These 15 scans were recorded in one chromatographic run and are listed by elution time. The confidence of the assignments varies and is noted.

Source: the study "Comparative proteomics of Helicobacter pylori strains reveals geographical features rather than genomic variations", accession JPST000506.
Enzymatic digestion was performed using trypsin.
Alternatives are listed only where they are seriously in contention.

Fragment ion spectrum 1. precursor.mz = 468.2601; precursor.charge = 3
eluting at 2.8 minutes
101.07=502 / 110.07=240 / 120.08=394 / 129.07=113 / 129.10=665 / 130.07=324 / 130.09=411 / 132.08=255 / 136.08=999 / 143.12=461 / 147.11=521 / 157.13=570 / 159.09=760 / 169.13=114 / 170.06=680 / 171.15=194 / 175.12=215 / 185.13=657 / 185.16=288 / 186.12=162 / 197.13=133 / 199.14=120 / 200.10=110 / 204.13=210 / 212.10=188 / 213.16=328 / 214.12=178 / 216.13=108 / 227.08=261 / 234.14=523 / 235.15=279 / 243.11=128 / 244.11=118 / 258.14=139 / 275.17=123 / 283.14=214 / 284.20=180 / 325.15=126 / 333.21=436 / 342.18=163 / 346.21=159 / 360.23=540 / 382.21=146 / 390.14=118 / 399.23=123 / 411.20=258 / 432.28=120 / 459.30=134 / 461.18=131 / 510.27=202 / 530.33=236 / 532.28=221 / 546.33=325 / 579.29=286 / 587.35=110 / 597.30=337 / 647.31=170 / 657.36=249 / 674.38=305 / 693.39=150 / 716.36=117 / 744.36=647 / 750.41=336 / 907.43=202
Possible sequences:
1. IALVVYPDGDK(+57.02)R: 75%
Annotated peaks: Imm-Y at 136.08, a2 at 157.13, y1 at 175.12, b2 at 185.13, ALV internal at 284.20, y2 at 360.23, y4 at 532.28, y5 at 647.31, y6 at 744.36, y7 at 907.43

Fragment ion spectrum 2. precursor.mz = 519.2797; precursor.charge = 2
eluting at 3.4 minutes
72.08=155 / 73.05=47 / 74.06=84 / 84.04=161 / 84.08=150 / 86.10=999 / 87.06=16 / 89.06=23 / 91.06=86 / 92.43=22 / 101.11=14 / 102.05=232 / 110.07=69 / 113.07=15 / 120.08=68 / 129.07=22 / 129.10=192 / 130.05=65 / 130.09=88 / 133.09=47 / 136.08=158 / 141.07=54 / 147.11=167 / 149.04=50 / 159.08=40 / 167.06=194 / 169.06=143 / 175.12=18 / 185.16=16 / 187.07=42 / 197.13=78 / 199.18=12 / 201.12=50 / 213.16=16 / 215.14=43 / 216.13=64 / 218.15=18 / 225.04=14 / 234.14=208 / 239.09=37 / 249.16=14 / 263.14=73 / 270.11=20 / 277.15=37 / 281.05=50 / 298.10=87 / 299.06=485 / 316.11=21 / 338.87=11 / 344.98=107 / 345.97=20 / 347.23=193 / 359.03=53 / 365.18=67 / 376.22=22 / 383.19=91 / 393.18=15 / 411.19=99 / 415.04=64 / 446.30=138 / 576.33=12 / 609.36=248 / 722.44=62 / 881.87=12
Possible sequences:
1. EGEIYVLSK: 99%
Elemental formula: C47H76N10O16; Bonds covered: 7 of 8; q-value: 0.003
Annotated peaks: Imm-V at 72.08, Imm-E-H2O at 84.04, Imm-K-NH3 at 84.08, Imm-L/I at 86.10, Imm-K at 101.11, a1 at 102.05, y1-H2O at 129.10, y1-NH3 at 130.09, Imm-Y at 136.08, y1 at 147.11, a2 at 159.08, b2-H2O at 169.06, VL-CO internal at 185.16, b2 at 187.07, LS internal at 201.12, VL internal at 213.16, y4-NH3++ at 215.14, y2-H2O at 216.13, y2 at 234.14, IY-CO internal at 249.16, YV internal at 263.14, IY internal at 277.15, b3-H2O at 298.10, b3 at 316.11, y3 at 347.23, IYV internal at 376.22, b4-H2O at 411.19, y4 at 446.30, y5 at 609.36, y6 at 722.44

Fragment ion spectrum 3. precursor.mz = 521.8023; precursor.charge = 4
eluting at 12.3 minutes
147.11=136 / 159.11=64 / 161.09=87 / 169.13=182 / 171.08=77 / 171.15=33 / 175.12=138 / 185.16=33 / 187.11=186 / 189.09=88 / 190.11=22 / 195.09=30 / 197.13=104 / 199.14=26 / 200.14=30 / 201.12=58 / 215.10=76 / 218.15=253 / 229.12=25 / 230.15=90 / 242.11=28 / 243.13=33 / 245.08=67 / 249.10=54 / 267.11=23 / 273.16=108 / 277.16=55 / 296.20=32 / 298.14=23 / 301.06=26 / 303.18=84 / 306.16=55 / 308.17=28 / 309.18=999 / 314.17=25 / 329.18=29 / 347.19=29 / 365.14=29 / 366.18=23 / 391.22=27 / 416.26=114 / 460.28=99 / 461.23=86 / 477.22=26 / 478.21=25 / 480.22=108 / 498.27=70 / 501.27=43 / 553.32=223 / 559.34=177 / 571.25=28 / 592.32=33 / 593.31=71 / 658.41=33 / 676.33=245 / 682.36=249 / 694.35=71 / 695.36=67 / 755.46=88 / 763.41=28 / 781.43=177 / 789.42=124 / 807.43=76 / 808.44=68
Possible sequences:
1. (+57.02)-IHGDLTLHGVTKPVVLEAK: 70%
Annotated peaks: y1 at 147.11, y2-H2O at 200.14, y2-NH3 at 201.12, y2 at 218.15, PVV internal at 296.20, b2 at 308.17, LEA internal at 314.17, y3-H2O at 329.18, y3 at 347.19, y4 at 460.28, b4 at 480.22, b9++ at 501.27, y5 at 559.34, b11-H2O++ at 592.32, b5 at 593.31, y6 at 658.41, b6-H2O at 676.33, b6 at 694.35, y7 at 755.46, b7-H2O at 789.42, b7 at 807.43

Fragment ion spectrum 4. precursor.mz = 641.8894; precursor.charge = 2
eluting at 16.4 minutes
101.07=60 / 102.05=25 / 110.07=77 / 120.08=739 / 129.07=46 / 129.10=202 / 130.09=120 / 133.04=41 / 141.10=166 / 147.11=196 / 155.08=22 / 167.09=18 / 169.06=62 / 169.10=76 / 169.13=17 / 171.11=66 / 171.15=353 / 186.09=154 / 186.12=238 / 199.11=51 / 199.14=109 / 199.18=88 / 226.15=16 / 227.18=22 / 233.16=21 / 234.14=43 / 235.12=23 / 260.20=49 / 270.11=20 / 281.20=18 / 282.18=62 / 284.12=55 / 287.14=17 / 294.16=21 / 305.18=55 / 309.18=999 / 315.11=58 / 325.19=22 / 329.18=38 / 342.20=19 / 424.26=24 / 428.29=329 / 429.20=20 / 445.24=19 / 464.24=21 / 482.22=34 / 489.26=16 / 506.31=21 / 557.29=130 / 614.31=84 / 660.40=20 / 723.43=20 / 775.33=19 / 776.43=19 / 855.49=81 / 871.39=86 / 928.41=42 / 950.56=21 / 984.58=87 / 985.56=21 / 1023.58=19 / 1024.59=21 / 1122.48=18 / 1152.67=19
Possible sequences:
1. K(+57.02)LSQLIDPAIK: 45%
2. (+57.02)-KLSQLIDPAIK: 40%
Annotated peaks, taking the likeliest candidate: Imm-Q at 101.07, y1-H2O at 129.10, y1-NH3 at 130.09, y1 at 147.11, y2 at 260.20, b2-H2O at 281.20, b2-NH3 at 282.18, y4 at 428.29, b6-NH3 at 723.43, b7 at 855.49, y9 at 984.58, b9 at 1023.58, b9 isotope at 1024.59

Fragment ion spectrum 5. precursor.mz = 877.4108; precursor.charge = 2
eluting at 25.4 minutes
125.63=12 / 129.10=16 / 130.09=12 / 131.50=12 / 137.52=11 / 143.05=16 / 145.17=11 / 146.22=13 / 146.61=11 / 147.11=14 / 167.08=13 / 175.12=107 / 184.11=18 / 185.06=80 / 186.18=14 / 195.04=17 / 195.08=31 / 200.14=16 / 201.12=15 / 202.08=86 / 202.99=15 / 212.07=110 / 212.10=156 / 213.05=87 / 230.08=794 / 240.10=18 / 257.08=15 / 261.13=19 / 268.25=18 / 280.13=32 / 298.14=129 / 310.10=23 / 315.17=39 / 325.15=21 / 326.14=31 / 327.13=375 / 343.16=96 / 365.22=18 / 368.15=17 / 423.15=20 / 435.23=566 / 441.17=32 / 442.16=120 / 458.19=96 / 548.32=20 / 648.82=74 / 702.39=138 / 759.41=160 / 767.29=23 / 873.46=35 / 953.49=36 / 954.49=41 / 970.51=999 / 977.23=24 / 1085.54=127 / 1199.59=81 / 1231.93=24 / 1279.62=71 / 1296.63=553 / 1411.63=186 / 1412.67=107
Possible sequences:
1. NN(+0.98)IDPNDPNGPGLPYR: 80%
2. N(+0.98)NIDPNDPNGPGLPYR: 15%
Annotated peaks, taking the likeliest candidate: y1 at 175.12, PN-CO internal at 184.11, a2 at 202.08, b2-H2O at 212.07, PN internal at 212.10, b2-NH3 at 213.05, b2 at 230.08, PY internal at 261.13, a3 at 315.17, b3-H2O at 325.15, b3-NH3 at 326.14, DPN internal at 327.13, b3 at 343.16, PGLP internal at 365.22, y3 at 435.23, b4-NH3 at 441.17, DPND internal at 442.16, b4 at 458.19, y4 at 548.32, y12++ at 648.82, y6 at 702.39, y7 at 759.41, b7-NH3 at 767.29, y8 at 873.46, y9-NH3 at 953.49, y9-NH3 isotope at 954.49, y9 at 970.51, y10 at 1085.54, y12 at 1296.63

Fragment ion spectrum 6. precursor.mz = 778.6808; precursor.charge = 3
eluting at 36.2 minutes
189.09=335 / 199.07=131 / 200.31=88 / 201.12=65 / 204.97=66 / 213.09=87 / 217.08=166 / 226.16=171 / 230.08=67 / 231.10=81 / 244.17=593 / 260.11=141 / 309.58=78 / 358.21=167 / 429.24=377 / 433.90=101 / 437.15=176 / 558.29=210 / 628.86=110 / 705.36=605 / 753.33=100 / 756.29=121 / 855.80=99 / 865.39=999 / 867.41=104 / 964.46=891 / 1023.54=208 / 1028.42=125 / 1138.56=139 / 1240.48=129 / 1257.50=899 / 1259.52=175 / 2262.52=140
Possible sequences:
1. N(+0.98)TDGIHSSTNNDIVC(+57.02)FEANPK: 95%
Elemental formula: C96H148N28O38S; Bonds covered: 10 of 20; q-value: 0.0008
Annotated peaks: a2 at 189.09, b2-H2O at 199.07, b2 at 217.08, y2-H2O at 226.16, ND internal at 230.08, y2 at 244.17, VC(+57.02) internal at 260.11, y3 at 358.21, y4 at 429.24, C(+57.02)FE internal at 437.15, y5 at 558.29, y6 at 705.36, y7 at 865.39, y8 at 964.46, b10 at 1028.42, b12 at 1257.50

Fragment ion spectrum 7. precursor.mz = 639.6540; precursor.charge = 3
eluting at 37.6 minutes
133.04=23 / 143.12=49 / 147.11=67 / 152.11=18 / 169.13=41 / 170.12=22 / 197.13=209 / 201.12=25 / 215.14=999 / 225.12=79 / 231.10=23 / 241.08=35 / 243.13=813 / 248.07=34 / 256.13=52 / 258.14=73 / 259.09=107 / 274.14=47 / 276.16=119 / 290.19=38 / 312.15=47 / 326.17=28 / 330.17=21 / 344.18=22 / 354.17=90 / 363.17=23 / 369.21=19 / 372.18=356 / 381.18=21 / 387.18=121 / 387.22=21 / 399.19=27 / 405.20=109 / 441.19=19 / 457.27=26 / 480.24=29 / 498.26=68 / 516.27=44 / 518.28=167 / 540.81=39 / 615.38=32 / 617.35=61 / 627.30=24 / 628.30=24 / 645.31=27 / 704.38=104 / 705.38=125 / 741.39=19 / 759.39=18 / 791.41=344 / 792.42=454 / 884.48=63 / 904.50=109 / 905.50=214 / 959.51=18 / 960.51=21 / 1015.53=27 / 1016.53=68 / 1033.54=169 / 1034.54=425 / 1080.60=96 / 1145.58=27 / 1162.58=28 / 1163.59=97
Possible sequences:
1. ELEQKEEALK(+57.02)EQEEK: 40%
2. ELEQKEEALKE(+57.02)QEEK: 30%
Annotated peaks, taking the likeliest candidate: y1 at 147.11, a2 at 215.14, b2-H2O at 225.12, EE-CO internal at 231.10, EE-H2O internal at 241.08, b2 at 243.13, y2-H2O at 258.14, EE internal at 259.09, y2 at 276.16, a3 at 344.18, b3-H2O at 354.17, b3 at 372.18, y3-H2O at 387.18, y3 at 405.20, y8++ at 516.27, y10++ at 645.31

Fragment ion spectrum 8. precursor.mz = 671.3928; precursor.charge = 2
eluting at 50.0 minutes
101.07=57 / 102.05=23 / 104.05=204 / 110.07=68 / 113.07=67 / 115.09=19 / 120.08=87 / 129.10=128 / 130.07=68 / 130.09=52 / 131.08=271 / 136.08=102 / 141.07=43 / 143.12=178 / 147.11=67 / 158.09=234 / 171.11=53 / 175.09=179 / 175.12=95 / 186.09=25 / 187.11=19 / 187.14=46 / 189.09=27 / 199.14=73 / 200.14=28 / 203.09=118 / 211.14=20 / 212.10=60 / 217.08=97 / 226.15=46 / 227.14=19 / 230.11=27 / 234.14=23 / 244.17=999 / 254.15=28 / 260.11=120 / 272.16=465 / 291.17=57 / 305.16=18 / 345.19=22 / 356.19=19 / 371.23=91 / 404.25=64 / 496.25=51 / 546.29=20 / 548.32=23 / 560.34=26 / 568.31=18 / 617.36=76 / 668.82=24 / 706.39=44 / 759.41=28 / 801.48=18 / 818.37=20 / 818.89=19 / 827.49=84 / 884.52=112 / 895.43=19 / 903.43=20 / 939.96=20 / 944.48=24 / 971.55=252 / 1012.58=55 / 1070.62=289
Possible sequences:
1. (+57.02)-TIVSGPIGGVIGSK: 70%
Annotated peaks: y1-H2O at 129.10, y1-NH3 at 130.09, a1 at 131.08, IG-CO internal at 143.12, y1 at 147.11, IG internal at 171.11, VS internal at 187.11, PI internal at 211.14, y2 at 234.14, a2 at 244.17, b2-H2O at 254.15, b2 at 272.16, y3 at 291.17, b3 at 371.23, y4 at 404.25, y6 at 560.34, y7 at 617.36, y9 at 827.49, y10 at 884.52, y11 at 971.55, y12 at 1070.62

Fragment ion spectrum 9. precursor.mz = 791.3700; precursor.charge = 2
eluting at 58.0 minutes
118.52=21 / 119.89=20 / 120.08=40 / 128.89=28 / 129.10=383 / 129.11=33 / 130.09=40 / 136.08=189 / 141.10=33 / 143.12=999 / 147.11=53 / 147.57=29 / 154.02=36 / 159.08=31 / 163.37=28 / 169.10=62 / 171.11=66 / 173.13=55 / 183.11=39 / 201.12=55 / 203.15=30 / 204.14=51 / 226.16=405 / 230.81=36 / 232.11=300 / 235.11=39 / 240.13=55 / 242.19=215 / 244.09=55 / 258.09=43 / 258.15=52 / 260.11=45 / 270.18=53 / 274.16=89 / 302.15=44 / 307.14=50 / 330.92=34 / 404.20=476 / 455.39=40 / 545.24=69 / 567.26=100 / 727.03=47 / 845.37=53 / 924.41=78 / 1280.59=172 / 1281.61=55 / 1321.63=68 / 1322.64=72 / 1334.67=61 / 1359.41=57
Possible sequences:
1. (+57.02)-IMNEIEVEYPC(+57.02)K: 85%
Elemental formula: C68H108N16O23S2; Bonds covered: 8 of 11; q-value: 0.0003
Annotated peaks: y1-H2O at 129.10, y1-NH3 at 130.09, Imm-Y at 136.08, a1 at 143.12, y1 at 147.11, b1 at 171.11, NE internal at 244.09, PC(+57.02) internal at 258.09, a2 at 274.16, b2 at 302.15, y2 at 307.14, y3 at 404.20, b4 at 545.24, y4 at 567.26, y7 at 924.41, y10 at 1280.59

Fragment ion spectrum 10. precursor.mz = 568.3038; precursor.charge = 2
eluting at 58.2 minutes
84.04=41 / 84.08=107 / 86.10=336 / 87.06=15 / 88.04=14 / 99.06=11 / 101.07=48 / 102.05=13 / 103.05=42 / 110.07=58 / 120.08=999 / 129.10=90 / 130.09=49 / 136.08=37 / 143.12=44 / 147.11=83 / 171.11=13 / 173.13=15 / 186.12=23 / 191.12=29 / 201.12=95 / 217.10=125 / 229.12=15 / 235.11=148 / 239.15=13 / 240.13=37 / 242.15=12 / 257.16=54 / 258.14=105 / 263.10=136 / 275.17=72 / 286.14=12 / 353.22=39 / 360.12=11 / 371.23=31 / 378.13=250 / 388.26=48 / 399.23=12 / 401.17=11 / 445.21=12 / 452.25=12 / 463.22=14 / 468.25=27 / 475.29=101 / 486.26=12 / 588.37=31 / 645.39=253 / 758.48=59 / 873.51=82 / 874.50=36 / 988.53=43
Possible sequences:
1. FDDIGLSLQK: 99%
Elemental formula: C51H82N12O17; Bonds covered: 9 of 9; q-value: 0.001
Annotated peaks: Imm-Q-NH3 at 84.04, Imm-K-NH3 at 84.08, Imm-L/I at 86.10, Imm-D at 88.04, Imm-Q at 101.07, Imm-F at 120.08, y1-H2O at 129.10, y1-NH3 at 130.09, IG-CO internal at 143.12, y1 at 147.11, IG internal at 171.11, LS-CO internal at 173.13, LS internal at 201.12, DI internal at 229.12, a2 at 235.11, LQ internal at 242.15, y2-H2O at 257.16, y2-NH3 at 258.14, b2 at 263.10, y2 at 275.17, DIG internal at 286.14, b3-H2O at 360.12, y3-NH3 at 371.23, b3 at 378.13, y3 at 388.26, DIGL internal at 399.23, y4 at 475.29, y9-NH3++ at 486.26, y5 at 588.37, y6 at 645.39, y7 at 758.48, y8 at 873.51, y9 at 988.53

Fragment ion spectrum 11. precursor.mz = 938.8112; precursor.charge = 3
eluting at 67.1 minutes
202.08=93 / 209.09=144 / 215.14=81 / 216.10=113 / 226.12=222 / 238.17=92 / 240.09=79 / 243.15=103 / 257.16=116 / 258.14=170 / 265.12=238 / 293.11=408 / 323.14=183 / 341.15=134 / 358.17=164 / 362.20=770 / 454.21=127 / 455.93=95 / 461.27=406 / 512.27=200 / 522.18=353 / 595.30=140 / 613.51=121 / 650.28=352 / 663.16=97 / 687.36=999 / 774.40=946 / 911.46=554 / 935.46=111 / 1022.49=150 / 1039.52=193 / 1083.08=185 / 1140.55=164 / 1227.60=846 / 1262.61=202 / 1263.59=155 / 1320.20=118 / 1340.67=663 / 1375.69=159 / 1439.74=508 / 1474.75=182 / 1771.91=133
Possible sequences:
1. YENN(+0.98)KPVSIDTIVISTQHSPEVSQK: 55%
2. YEN(+0.98)NKPVSIDTIVISTQHSPEVSQK: 40%
Annotated peaks, taking the likeliest candidate: TI internal at 215.14, SQ internal at 216.10, y2-H2O at 257.16, y2-NH3 at 258.14, a2 at 265.12, b2 at 293.11, NN(+0.98)K internal at 358.17, y3 at 362.20, STQH internal at 454.21, y4 at 461.27, PVSID internal at 512.27, b4 at 522.18, b5 at 650.28, y6 at 687.36, y7 at 774.40, y8 at 911.46, y9-NH3 at 1022.49, y9 at 1039.52, y20++ at 1083.08, y10 at 1140.55, y11 at 1227.60, b11 at 1262.61, y12 at 1340.67, b12 at 1375.69, y13 at 1439.74, b13 at 1474.75

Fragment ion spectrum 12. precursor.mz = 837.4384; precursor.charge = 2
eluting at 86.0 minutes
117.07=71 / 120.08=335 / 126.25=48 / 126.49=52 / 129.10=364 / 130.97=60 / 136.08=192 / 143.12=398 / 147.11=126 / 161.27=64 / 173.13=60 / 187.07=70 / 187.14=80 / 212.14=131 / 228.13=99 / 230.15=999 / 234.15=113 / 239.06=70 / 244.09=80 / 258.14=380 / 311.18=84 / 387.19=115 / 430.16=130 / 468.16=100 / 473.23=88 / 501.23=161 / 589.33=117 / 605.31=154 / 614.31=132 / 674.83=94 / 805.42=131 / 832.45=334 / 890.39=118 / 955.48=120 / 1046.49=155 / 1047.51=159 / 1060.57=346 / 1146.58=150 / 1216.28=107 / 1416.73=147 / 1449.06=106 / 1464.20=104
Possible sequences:
1. (+57.02)-SLENLDLSGVQNISK: 70%
Annotated peaks: a1 at 117.07, y1-H2O at 129.10, y1 at 147.11, NL internal at 228.13, a2 at 230.15, y2 at 234.15, b2 at 258.14, b3 at 387.19, a4 at 473.23, b4 at 501.23, y5 at 589.33, b5 at 614.31, y8 at 832.45, y10 at 1060.57, y13 at 1416.73

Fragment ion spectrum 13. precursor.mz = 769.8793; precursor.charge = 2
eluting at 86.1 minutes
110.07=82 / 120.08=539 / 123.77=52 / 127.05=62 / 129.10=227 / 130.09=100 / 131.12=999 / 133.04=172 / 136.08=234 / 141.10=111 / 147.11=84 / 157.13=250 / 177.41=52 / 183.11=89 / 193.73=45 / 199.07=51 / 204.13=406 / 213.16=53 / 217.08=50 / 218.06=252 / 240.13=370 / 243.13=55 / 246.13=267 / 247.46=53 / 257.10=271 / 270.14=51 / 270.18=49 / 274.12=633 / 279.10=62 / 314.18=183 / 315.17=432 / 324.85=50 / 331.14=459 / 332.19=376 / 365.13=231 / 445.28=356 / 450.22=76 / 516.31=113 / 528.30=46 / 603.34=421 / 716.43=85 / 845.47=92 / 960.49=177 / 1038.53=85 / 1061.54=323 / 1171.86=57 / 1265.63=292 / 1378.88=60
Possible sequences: unidentified

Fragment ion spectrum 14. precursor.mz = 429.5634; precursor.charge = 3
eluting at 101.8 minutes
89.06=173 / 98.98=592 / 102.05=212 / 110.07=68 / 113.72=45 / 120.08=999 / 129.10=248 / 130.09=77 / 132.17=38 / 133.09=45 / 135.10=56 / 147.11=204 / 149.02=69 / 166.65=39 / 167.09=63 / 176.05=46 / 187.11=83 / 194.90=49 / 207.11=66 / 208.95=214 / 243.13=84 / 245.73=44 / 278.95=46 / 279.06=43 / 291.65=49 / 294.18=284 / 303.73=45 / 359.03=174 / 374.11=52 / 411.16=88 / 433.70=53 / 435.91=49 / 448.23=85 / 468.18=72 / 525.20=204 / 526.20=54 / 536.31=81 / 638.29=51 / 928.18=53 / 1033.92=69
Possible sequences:
1. (+57.02)-SEHNILEIFK: 45%
2. SEH(+57.02)NILEIFK: 20%
3. SE(+57.02)HNILEIFK: 5%
Annotated peaks, taking the likeliest candidate: Imm-E at 102.05, Imm-H at 110.07, Imm-F at 120.08, y1-H2O at 129.10, y1-NH3 at 130.09, y1 at 147.11, LE internal at 243.13, y2 at 294.18, b3 at 411.16, b4 at 525.20, y4 at 536.31, b5 at 638.29

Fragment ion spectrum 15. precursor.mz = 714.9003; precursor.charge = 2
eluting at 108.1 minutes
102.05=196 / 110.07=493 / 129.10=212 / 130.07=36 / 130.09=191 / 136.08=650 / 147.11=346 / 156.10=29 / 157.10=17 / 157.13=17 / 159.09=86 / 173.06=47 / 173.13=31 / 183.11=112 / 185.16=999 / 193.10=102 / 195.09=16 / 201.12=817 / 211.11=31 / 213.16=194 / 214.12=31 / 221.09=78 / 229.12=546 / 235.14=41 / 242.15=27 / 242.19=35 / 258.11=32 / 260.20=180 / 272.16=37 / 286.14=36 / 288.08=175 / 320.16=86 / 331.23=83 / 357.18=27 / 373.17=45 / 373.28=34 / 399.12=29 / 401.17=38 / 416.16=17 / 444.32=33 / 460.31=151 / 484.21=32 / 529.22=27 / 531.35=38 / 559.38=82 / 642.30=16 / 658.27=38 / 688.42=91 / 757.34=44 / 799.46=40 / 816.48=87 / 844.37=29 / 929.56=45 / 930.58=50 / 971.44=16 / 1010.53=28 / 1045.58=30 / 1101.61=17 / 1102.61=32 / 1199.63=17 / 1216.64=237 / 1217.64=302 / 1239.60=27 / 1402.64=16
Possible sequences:
1. LVN(+0.98)GDLQEVSLLK: 85%
Elemental formula: C63H109N15O22; Bonds covered: 10 of 12; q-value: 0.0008
Annotated peaks: Imm-E at 102.05, y1-H2O at 129.10, y1-NH3 at 130.09, y1 at 147.11, a2 at 185.16, b2 at 213.16, y2-H2O at 242.19, y2 at 260.20, GDL internal at 286.14, N(+0.98)GD internal at 288.08, DLQ internal at 357.18, y3 at 373.28, N(+0.98)GDL internal at 401.17, y4 at 460.31, y5 at 559.38, y6 at 688.42, y7-NH3 at 799.46, y7 at 816.48, y8 at 929.56, y10 at 1101.61, y11 at 1216.64, y11 isotope at 1217.64